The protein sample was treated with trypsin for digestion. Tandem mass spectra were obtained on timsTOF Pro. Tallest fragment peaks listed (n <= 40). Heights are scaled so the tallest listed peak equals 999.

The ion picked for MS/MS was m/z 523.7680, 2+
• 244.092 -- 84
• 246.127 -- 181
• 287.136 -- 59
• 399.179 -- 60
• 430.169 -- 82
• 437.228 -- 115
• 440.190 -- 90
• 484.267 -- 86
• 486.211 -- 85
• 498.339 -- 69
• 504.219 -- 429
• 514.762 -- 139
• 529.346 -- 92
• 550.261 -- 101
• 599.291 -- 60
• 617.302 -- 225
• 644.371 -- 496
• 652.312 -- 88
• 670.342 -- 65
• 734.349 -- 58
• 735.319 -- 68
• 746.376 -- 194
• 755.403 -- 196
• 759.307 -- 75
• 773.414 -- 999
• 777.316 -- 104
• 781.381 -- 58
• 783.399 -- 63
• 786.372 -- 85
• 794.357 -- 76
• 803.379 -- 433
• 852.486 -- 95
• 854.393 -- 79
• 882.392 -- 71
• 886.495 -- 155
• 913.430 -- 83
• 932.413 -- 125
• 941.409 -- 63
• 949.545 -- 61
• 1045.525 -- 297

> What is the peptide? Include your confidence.
C[Carbamidomethyl]LEDQLLR (confident, 99%)

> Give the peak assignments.
529.346: y4
644.371: y5
773.414: y6
886.495: y7
755.403: y6-H2O
854.393: b7-H2O
246.127: a2
514.762: parent-H2O++

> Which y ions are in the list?
y4, y5, y6 and y7.